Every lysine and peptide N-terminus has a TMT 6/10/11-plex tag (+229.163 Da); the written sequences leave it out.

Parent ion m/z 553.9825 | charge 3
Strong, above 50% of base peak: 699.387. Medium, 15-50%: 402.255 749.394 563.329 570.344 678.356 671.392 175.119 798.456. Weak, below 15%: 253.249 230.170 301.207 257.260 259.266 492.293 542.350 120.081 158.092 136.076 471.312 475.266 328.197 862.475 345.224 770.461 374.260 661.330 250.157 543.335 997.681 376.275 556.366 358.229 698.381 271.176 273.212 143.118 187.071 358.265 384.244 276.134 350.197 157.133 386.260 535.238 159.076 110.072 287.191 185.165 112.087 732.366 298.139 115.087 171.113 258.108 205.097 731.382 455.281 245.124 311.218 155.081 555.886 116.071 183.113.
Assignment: ATPAEVLAN[Deamidated]AFGLR (near certain)
Error: +3.7 ppm; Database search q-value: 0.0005; Residues whose order the peaks leave open: P3-A4, G12-L13
Peak identities: 112.087 -> imm(R-NH3) | 120.081 -> imm(F) | 143.118 -> int GL-CO | 158.092 -> y1-NH3 | 159.076 -> int AN[Deamidated]-CO | 171.113 -> int GL | 175.119 -> y1 | 187.071 -> int AN[Deamidated] | 205.097 -> int FG | 230.170 -> intact tag | 258.108 -> int AN[Deamidated]A | 271.176 -> y2-NH3 | 273.212 -> a1 | 276.134 -> int AFG | 298.139 -> int PAE | 301.207 -> b1 | 328.197 -> y3-NH3 | 345.224 -> y3 | 374.260 -> a2 | 384.244 -> b2-H2O | 402.255 -> b2 | 471.312 -> a3 | 475.266 -> y4-NH3 | 492.293 -> y4 | 542.350 -> a4 | 563.329 -> y5 | 570.344 -> b4 | 661.330 -> y6-NH3 | 671.392 -> a5 | 678.356 -> y6 | 699.387 -> b5 | 732.366 -> y7-NH3 | 749.394 -> y7 | 770.461 -> a6 | 798.456 -> b6 | 862.475 -> y8

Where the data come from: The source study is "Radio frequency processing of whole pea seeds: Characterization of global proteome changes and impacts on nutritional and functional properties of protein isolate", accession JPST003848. Material from Lathyrus oleraceus subsp. oleraceus was analysed. Experimental condition: material: seed protein isolate. The protease here was trypsin. Measurements were performed with Q Exactive as the instrument.